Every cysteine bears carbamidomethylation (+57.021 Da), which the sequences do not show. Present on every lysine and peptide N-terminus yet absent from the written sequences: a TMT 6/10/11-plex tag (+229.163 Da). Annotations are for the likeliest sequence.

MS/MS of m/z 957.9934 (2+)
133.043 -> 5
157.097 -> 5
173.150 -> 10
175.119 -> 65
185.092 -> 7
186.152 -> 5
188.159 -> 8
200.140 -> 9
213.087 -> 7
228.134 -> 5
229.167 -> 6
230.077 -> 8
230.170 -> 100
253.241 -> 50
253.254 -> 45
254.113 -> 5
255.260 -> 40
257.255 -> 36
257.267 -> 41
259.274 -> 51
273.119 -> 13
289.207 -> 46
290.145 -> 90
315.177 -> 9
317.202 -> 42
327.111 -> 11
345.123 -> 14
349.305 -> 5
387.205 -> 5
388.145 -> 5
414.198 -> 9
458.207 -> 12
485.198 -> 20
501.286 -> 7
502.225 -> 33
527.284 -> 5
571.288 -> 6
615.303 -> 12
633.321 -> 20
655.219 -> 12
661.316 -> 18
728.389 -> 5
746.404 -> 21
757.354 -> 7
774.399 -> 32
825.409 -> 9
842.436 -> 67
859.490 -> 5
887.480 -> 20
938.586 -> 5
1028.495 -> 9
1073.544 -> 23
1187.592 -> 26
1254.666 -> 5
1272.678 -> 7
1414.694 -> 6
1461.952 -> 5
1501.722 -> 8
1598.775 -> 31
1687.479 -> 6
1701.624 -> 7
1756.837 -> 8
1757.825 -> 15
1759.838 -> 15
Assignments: 230.170: tag ion; 290.145: y2; 842.436: y7; 175.119: y1; 289.207: a1; 317.202: b1; 502.225: y4; 774.399: b5; 1598.775: y14; 1187.592: b9; 1073.544: b8; 746.404: a5; 887.480: b6; 633.321: a4; 485.198: y4-NH3; 661.316: b4; 345.123: internal PSC; 273.119: y2-NH3; 458.207: internal PSCL; 615.303: y5; 327.111: internal PSC-H2O; 200.140: internal NI-CO; 825.409: y7-NH3; 414.198: internal LADN; 1028.495: y9; 230.077: internal DN; 1501.722: y13; 501.286: b3; 185.092: internal PS; 213.087: internal PD; 1414.694: y12; 571.288: y10 2+; 1254.666: y11; 859.490: a6; 133.043: imm(C(cam)); 388.145: y3-NH3; 157.097: internal PS-CO; 387.205: internal CLL; 228.134: internal NI; 728.389: y6
Possible peptides: {"SPSCLLADNILPDDR": "99%"}
Formula: C78[13C]4H136N21[15N]O28S | Explained intensity: 67% | Organism: Mytilus galloprovincialis | Order not shown by the fragments: A7-D8, P12-D13

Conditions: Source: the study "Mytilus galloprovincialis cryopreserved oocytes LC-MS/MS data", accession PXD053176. The sample was sourced from Mytilus galloprovincialis. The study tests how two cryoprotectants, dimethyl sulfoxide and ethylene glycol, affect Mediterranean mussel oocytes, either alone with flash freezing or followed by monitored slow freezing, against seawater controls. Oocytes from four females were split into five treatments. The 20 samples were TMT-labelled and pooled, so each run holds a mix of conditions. Digestion was done with trypsin. Run on LTQ Orbitrap Elite.